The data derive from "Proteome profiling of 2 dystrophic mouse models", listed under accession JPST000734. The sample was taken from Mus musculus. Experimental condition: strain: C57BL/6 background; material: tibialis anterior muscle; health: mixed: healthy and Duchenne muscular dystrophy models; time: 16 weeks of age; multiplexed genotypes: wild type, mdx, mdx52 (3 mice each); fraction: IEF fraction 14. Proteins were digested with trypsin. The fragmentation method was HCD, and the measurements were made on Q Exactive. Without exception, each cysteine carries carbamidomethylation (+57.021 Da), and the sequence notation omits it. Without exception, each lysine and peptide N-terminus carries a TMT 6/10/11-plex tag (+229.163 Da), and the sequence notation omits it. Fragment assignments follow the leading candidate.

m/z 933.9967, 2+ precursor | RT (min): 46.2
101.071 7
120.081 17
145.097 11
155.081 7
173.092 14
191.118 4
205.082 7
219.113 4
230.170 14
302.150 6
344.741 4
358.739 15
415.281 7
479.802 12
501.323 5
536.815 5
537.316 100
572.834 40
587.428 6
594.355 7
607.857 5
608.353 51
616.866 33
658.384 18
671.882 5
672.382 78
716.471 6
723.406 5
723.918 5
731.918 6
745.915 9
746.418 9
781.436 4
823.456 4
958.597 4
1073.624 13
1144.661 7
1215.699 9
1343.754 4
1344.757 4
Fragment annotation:
y2 +AD 205.082
b1 +K 587.428
b2 +E 716.471
b4 +IE 958.597
b5 +D 1073.624
b6 +A 1144.661
b6^2+ 572.834
b7 +A 1215.699
b7^2+ 608.353
b8 +Q 1343.754
b8^2+ 672.382
b9^2+ +F 745.915
b10^2+ +A 781.436
internal-AT-CO 145.097
internal-AT-H2O 155.081
internal-AT 173.092
internal-FA-CO 191.118
internal-FA 219.113
Q immonium 101.071
F immonium 120.081
whole tag 230.170
b9^2+ iso1 746.418
b8 iso1 1344.757
Sequence: KEIEDAAQFATAD [99%]
Formula: C76[13C]8H133N17[15N]2O28 | Error: +0.6 ppm | Explained intensity: 58% | Bonds covered: 10 of 12 | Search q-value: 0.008 | From protein: Pyruvate dehydrogenase E1 component subunit alpha, somatic form, mitochondrial (Pdha1, P35486) | Location: 344-356 | Protein's organism: Mus musculus | Specificity: one end was not made by the enzyme | Residues whose order the peaks leave open: I3-E4, A12-D13